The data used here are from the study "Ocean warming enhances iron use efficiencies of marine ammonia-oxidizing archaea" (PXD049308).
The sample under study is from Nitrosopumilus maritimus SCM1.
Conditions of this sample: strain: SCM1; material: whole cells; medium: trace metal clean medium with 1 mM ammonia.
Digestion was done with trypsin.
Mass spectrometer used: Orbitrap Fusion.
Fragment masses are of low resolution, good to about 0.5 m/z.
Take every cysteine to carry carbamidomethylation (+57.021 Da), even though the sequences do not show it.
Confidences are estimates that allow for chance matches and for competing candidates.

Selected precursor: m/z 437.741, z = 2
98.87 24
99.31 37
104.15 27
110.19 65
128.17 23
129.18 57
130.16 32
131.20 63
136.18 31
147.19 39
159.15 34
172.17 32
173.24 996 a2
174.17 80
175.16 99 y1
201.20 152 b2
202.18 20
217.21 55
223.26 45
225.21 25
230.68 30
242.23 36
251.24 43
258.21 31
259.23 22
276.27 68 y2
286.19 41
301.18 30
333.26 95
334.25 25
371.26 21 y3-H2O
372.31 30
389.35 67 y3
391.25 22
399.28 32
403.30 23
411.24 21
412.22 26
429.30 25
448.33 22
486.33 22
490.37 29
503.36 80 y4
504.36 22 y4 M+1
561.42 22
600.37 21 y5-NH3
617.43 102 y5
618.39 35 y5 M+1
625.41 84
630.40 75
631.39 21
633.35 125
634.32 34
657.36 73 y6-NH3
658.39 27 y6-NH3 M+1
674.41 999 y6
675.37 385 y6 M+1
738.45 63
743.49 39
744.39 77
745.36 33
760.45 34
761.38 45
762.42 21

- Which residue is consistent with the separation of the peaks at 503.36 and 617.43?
  It works out to 114.07, which fits asparagine (N) (residue mass 114.04).

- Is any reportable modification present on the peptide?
  Nope.

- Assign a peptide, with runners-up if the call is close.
  SLGNNLTR
Chance of being right: 98%

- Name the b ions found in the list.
  b2.